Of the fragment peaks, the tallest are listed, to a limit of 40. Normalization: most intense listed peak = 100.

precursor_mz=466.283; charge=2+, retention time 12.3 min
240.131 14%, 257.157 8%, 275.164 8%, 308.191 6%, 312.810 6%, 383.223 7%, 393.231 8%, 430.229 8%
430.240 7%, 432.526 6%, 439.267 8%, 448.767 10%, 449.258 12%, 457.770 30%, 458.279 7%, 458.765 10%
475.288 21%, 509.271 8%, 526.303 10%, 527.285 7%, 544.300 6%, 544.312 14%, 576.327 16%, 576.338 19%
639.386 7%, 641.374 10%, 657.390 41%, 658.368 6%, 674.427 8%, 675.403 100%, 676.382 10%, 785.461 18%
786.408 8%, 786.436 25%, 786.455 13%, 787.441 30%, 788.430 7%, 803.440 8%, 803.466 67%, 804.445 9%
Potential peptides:
1. KQVTSIQK, probability 0.99
Formula: C40H74N12O13
Calculated mass: 930.5498 Da
Share of listed intensity explained: 66%
Bonds covered: 7 of 7
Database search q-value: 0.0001
Source protein: Exosome complex component Rrp42 (NEF87_002549, A0ABY6HUP0)
Species: Candidatus Lokiarchaeum
Neutral mass: 930.551 Da
Residues whose order the peaks leave open: none
Ion assignments:
ion	m/z
b2-NH3	240.131
b2	257.157
b7²⁺	393.231
TSIQ internal	430.229
b4-H2O	439.267
parent-NH3²⁺	457.770
y4	475.288
b5-H2O	526.303
b5-NH3	527.285
b5	544.312
y5	576.338
b6-H2O	639.386
b6	657.390
y6-NH3	658.368
y6	675.403
b7	785.461
y7-NH3	786.436
y7	803.466

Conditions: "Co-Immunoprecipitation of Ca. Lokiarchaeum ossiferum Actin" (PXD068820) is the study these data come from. Sample: Candidatus Lokiarchaeum ossiferum. Conditions of this sample: material: formaldehyde-crosslinked cell lysate; treatment: anti-Lokiactin antibody pull-down; extract: immunoprecipitation, on-bead digest. Proteolysis: trypsin. Mass spectrometer: timsTOF HT.